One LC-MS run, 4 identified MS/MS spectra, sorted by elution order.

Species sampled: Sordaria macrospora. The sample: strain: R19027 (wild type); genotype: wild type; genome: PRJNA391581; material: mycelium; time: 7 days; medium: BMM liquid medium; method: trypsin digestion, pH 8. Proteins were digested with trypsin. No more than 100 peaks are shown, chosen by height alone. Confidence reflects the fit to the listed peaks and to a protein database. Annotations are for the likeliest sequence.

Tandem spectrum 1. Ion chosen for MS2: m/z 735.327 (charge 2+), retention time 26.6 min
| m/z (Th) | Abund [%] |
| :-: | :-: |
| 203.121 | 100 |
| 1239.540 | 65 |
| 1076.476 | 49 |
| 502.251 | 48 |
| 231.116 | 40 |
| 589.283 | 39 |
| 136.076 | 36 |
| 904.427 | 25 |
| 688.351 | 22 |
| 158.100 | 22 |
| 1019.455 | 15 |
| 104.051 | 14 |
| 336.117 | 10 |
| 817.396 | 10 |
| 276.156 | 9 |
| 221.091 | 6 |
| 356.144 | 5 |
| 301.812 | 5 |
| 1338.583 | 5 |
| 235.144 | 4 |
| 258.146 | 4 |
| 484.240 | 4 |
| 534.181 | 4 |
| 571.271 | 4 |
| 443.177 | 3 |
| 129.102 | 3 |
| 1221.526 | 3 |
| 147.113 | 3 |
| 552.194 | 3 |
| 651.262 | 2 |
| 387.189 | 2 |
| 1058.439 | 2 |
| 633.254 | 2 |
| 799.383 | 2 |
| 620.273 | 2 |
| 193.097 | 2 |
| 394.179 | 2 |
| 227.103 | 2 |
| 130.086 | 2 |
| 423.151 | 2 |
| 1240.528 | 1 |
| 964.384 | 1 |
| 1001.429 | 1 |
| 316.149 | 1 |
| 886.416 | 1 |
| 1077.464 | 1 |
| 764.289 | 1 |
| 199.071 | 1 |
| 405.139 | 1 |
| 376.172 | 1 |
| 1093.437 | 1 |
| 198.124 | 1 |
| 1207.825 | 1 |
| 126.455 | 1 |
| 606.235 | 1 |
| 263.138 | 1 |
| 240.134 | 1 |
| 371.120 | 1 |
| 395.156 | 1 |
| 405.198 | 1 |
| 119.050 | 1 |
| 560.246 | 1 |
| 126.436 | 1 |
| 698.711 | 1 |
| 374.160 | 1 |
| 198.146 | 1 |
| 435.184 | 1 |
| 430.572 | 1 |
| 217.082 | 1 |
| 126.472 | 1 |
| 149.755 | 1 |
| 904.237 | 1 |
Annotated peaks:
147.11: y1+ +K
276.16: y2+ +E
405.20: y3+ +E
502.25: y4+ +P
589.28: y5+ +S
688.35: y6+ +V
817.40: y7+ +E
904.43: y8+ +S
1019.46: y9+ +D
1076.48: y10+ +G
1239.54: y11+ +Y
620.27: y11++
231.12: b2+ +MV
394.18: b3+ +Y
129.10: y1-H2O+
130.09: y1-NH3+
258.15: y2-H2O+
387.19: y3-H2O+
484.24: y4-H2O+
571.27: y5-H2O+
799.38: y7-H2O+
886.42: y8-H2O+
1221.53: y11-H2O+
376.17: b3-H2O+
764.29: b7-H2O+
203.12: a2+
193.10: int(YG-CO)
199.07: int(SE-H2O)
217.08: int(SE)
221.09: int(YG)
227.10: int(PE)
235.14: int(VY-CO)
263.14: int(VY)
316.15: int(SEV)
336.12: int(YGD)
356.14: int(PEE)
423.15: int(YGDS)
435.18: int(VYGD)
443.18: int(SPEE)
104.05: immonium M
136.08: immonium Y
Putative peptide: MVYGDSEVSPEEK
Reliability: secure
Formula: C62H96N14O25S; Organism: Sordaria macrospora; Residues whose order the peaks leave open: M1-V2

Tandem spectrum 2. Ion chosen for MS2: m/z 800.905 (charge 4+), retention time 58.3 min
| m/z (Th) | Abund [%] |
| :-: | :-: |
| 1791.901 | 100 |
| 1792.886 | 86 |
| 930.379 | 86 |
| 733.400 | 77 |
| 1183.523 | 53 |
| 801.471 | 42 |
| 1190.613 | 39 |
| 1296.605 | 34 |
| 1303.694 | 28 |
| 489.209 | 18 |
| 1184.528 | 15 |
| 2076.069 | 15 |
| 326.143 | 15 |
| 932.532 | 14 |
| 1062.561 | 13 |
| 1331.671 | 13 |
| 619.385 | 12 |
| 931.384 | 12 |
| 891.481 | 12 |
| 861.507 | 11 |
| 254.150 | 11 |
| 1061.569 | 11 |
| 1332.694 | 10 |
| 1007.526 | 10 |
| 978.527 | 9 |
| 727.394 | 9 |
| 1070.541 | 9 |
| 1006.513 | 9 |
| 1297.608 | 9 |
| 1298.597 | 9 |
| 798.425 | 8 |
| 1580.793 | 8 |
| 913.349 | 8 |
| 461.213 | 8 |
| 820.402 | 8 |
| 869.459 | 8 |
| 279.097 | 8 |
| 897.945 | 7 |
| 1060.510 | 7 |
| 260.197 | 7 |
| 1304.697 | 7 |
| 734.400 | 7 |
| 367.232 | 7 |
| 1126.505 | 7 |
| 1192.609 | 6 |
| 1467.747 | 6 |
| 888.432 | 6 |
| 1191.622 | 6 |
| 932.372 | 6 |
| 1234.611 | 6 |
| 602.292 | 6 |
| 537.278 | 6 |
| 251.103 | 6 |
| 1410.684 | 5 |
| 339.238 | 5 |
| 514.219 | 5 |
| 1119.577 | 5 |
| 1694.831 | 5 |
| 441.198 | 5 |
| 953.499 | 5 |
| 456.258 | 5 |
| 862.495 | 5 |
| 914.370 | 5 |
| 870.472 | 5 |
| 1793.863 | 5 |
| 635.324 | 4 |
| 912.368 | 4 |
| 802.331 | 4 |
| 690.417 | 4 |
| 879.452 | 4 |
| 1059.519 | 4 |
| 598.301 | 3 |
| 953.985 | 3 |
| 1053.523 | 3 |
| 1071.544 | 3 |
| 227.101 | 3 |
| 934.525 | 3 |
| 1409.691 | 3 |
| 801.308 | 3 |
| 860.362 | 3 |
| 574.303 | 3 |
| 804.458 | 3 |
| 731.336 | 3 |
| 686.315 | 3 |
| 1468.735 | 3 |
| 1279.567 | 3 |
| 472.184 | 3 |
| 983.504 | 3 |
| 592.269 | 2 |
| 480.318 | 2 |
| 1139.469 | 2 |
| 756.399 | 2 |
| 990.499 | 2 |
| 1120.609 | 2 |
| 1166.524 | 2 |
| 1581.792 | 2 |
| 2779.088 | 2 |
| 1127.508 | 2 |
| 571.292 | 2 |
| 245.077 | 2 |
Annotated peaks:
537.28: y4+
733.40: y6+ +PV
861.51: y7+ +K
932.53: y8+ +A
1061.57: y9+ +E
1190.61: y10+ +E
1303.69: y11+ +I
1580.79: y13+ +NY
1694.83: y14+ +N
1791.90: y15+ +P
456.26: b5+
571.29: b6+ +D
686.32: b7+ +D
930.38: b9+ +DE
514.22: b10++ +P
1126.51: b11+ +V
1183.52: b12+ +G
592.27: b12++
1296.61: b13+ +L
1409.69: b14+ +I
1234.61: b23++
912.37: b9-H2O+
913.35: b9-NH3+
1279.57: b13-NH3+
227.10: int(EP)
245.08: int(DE)
254.15: int(PVG)
367.23: int(PVGL)
441.20: int(DEPV)
480.32: int(PVGLI)
489.21: int(PNNY)
602.29: int(PNNYI)
731.34: int(PNNYIE)
734.40: y6+ isotope
931.38: b9+ isotope
1127.51: b11+ isotope
1184.53: b12+ isotope
1191.62: y10+ isotope
1297.61: b13+ isotope
1304.70: y11+ isotope
1410.68: b14+ isotope
1581.79: y13+ isotope
Putative peptide: KANAADDDEPVGLIPNNYIEEAKPVQYAR
Reliability: secure
Formula: C140H218N38O48; Organism: Sordaria macrospora; Residues whose order the peaks leave open: K1-A5, D8-E9, N17-Y18, P24-V25, Q26-R29
Likely interfering peptide: KLQDEIAANSPDLDSNAPYVLK/3 at m/z 801.08, with y2+ 260.20, y5+ 619.39, y6+ 690.42, b6+ 727.39, y7+ 804.46, b10+ 1070.54

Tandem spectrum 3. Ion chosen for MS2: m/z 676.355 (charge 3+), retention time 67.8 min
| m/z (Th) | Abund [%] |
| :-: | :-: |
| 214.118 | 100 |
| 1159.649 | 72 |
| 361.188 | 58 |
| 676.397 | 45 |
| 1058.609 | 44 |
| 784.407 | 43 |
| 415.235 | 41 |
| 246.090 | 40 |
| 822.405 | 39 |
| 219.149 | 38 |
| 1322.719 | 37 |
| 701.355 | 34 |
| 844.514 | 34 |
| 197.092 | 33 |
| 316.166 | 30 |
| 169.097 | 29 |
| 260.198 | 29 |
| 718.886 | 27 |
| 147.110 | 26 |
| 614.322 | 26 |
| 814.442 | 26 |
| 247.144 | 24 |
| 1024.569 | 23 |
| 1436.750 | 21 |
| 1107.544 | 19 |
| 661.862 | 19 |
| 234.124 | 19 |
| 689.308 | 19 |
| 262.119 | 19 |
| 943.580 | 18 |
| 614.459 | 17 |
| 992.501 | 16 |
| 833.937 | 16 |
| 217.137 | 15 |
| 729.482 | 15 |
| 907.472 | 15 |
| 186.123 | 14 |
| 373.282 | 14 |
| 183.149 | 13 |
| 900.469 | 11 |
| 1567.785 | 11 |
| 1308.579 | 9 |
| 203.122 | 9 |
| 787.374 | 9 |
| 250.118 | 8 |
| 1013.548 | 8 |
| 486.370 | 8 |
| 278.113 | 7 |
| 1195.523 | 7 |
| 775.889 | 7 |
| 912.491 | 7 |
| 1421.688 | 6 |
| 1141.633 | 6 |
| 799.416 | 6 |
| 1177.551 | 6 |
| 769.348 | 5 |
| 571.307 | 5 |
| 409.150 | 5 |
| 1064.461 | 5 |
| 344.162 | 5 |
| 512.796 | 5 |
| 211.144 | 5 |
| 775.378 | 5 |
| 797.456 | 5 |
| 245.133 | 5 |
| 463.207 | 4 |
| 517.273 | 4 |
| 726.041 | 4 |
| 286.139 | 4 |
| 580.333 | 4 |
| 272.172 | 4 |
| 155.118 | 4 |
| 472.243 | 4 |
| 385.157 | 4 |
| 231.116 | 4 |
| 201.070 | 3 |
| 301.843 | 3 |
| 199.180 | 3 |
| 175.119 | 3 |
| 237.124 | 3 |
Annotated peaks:
147.11: y1+ +K
260.20: y2+ +I
373.28: y3+ +I
486.37: y4+ +I
614.46: y5+ +K
729.48: y6+ +D
844.51: y7+ +D
943.58: y8+ +V
1058.61: y9+ +D
1159.65: y10+ +T
580.33: y10++
1322.72: y11+ +Y
661.86: y11++
1436.75: y12+ +N
718.89: y12++
1567.79: y13+ +M
784.41: y13++
833.94: y14++ +V
907.47: y15++ +F
214.12: b2+ +VN
361.19: b3+ +F
1141.63: y10-H2O+
775.89: y13-NH3++
197.09: b2-NH3+
344.16: b3-NH3+
186.12: a2+
203.12: int(VM-CO)
219.15: int(FV-CO)
231.12: int(VM)
234.12: int(NF-CO)
246.09: int(MN)
247.14: int(FV)
250.12: int(NY-CO)
262.12: int(NF)
278.11: int(NY)
472.24: int(DDKI)
Putative peptide: VNFVMNYTDVDDKIIIK
Reliability: secure
Formula: C92H147N21O28S; Organism: Sordaria macrospora; Residues whose order the peaks leave open: V1-N2
Likely interfering peptide: IDPMLSTSSAPILSPSTGPR/3 at m/z 676.35, with y1+ 175.12, y2+ 272.17, y5+ 517.27, y6+ 614.32, y7+ 701.36, y8+ 814.44

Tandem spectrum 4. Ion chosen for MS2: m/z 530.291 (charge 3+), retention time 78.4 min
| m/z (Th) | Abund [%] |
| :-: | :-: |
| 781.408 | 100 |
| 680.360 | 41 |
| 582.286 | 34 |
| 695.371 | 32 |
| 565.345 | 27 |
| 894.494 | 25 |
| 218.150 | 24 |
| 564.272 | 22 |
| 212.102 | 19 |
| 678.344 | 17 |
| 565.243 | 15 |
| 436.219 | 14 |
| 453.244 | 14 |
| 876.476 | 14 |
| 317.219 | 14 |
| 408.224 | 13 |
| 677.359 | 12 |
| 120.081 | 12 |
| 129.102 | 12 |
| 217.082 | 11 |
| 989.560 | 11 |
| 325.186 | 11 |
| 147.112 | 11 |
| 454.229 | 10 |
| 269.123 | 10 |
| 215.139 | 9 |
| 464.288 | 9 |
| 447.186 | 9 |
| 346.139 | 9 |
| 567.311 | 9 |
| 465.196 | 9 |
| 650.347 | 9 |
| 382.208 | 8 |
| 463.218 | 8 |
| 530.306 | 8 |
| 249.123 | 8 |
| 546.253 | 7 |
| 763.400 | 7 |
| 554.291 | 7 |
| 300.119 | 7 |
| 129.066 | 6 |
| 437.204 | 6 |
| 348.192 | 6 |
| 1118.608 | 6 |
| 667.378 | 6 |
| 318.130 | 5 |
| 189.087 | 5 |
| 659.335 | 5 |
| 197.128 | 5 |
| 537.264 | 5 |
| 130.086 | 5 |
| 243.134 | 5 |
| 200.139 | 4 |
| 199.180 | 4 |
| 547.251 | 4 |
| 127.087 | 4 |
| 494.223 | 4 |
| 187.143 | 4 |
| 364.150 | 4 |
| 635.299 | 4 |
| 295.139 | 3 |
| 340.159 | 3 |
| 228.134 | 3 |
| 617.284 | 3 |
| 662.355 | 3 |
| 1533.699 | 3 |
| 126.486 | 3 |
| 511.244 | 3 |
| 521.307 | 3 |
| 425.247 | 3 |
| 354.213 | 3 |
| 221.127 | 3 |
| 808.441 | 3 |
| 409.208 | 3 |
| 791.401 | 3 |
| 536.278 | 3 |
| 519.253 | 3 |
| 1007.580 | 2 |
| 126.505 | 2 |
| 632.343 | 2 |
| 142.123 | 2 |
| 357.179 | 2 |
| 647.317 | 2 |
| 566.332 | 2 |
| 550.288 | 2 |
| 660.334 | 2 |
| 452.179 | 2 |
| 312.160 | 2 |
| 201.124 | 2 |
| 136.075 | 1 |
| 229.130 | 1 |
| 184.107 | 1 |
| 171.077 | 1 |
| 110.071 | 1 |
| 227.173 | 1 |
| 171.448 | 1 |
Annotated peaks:
147.11: y1+ +K
218.15: y2+ +A
317.22: y3+ +V
464.29: y4+ +F
680.36: y6+ +DT
781.41: y7+ +T
894.49: y8+ +L
1007.58: y9+ +I
129.07: b2+ +AG
340.16: b4+ +PN
453.24: b5+ +L
582.29: b6+ +E
695.37: b7+ +I
129.10: y1-H2O+
130.09: y1-NH3+
200.14: y2-H2O+
201.12: y2-NH3+
662.36: y6-H2O+
763.40: y7-H2O+
382.21: y7-H2O++
876.48: y8-H2O+
989.56: y9-H2O+
1118.61: y10-H2O+
436.22: b5-NH3+
564.27: b6-H2O+
677.36: b7-H2O+
678.34: b7-NH3+
425.25: a5+
554.29: a6+
667.38: a7+
184.11: int(PN-CO)
187.14: int(LT-CO)
189.09: int(TD-CO)
197.13: int(LT-H2O)
199.18: int(IL-CO)
212.10: int(PN)
215.14: int(LT)
217.08: int(TD)
221.13: int(TF-CO)
227.17: int(IL)
228.13: int(NL)
243.13: int(LE)
249.12: int(TF)
269.12: int(GPN)
300.12: int(TDT-H2O)
318.13: int(TDT)
325.19: int(PNL)
346.14: int(DTF-H2O)
348.19: int(TFV)
357.18: int(NLE)
364.15: int(DTF)
454.23: int(PNLE)
463.22: int(DTFV)
465.20: int(TDTF)
567.31: int(PNLEI)
120.08: immonium F
Putative peptide: AGPNLEILTDTFVAK
Reliability: secure
Formula: C72H117N17O23; Organism: Sordaria macrospora; Residues whose order the peaks leave open: A1-G2, P3-N4, D10-T11